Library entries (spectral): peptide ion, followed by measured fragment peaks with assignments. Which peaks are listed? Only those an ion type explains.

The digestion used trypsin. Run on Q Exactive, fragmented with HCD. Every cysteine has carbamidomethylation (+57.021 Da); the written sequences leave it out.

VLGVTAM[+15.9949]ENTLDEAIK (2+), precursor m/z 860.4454
m/z = 129.1024 | int = 31 | annotation = y1-H2O
m/z = 130.0864 | int = 9 | annotation = y1-NH3
m/z = 147.1128 | int = 20 | annotation = y1
m/z = 157.0971 | int = 7 | annotation = internal-GV
m/z = 173.0921 | int = 5 | annotation = internal-TA
m/z = 185.1649 | int = 64 | annotation = a2
m/z = 201.1234 | int = 7 | annotation = internal-VT
m/z = 213.1597 | int = 62 | annotation = b2
m/z = 240.1342 | int = 12 | annotation = internal-GVT-H2O
m/z = 242.1861 | int = 6 | annotation = a3
m/z = 258.1447 | int = 16 | annotation = internal-GVT
m/z = 260.1968 | int = 12 | annotation = y2
m/z = 270.1812 | int = 100 | annotation = b3
m/z = 311.1713 | int = 9 | annotation = internal-NTL-H2O
m/z = 329.1819 | int = 7 | annotation = internal-NTL
m/z = 331.2339 | int = 12 | annotation = y3
m/z = 341.2546 | int = 32 | annotation = a4
m/z = 369.2494 | int = 8 | annotation = b4
m/z = 371.2285 | int = 7 | annotation = internal-LGVT
m/z = 442.2663 | int = 9 | annotation = y4-H2O
m/z = 460.2767 | int = 17 | annotation = y4
m/z = 575.3038 | int = 17 | annotation = y5
m/z = 590.2815 | int = 7 | annotation = y10^2+
m/z = 688.3870 | int = 12 | annotation = y6
m/z = 789.4352 | int = 12 | annotation = y7
m/z = 903.4775 | int = 21 | annotation = y8
m/z = 1115.5581 | int = 18 | annotation = y10-CH4SO
m/z = 1179.5563 | int = 21 | annotation = y10
m/z = 1186.5961 | int = 18 | annotation = y11-CH4SO
m/z = 1250.5942 | int = 25 | annotation = y11
m/z = 1287.6482 | int = 31 | annotation = y12-CH4SO
m/z = 1351.6442 | int = 43 | annotation = y12
m/z = 1443.7332 | int = 11 | annotation = y14-CH4SO
m/z = 1507.7323 | int = 12 | annotation = y14
Estimated probability: 0.99

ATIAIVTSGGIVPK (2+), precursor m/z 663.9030
m/z = 129.1021 | int = 19 | annotation = y1-H2O
m/z = 130.0861 | int = 6 | annotation = y1-NH3
m/z = 145.0968 | int = 8 | annotation = a2
m/z = 147.1125 | int = 17 | annotation = y1
m/z = 155.0811 | int = 8 | annotation = b2-H2O
m/z = 157.1332 | int = 14 | annotation = internal-IA-CO
m/z = 173.0917 | int = 20 | annotation = b2
m/z = 185.1281 | int = 30 | annotation = internal-IA
m/z = 197.1282 | int = 6 | annotation = internal-VP
m/z = 215.1386 | int = 6 | annotation = internal-TI
m/z = 226.1543 | int = 15 | annotation = y2-H2O
m/z = 244.1650 | int = 100 | annotation = y2
m/z = 268.1649 | int = 65 | annotation = b3-H2O
m/z = 286.1753 | int = 34 | annotation = b3
m/z = 298.2117 | int = 9 | annotation = internal-IAI
m/z = 315.1651 | int = 7 | annotation = internal-SGGI
m/z = 329.2178 | int = 7 | annotation = a4
m/z = 339.2019 | int = 19 | annotation = b4-H2O
m/z = 343.2329 | int = 23 | annotation = y3
m/z = 357.2122 | int = 42 | annotation = b4
m/z = 452.2853 | int = 13 | annotation = b5-H2O
m/z = 470.2961 | int = 10 | annotation = b5
m/z = 551.3536 | int = 6 | annotation = b6-H2O
m/z = 570.3612 | int = 9 | annotation = y6
m/z = 657.3911 | int = 15 | annotation = y7
m/z = 758.4386 | int = 38 | annotation = y8
m/z = 857.5070 | int = 34 | annotation = y9
m/z = 970.5906 | int = 19 | annotation = y10
m/z = 1041.6278 | int = 14 | annotation = y11
Estimated probability: 0.99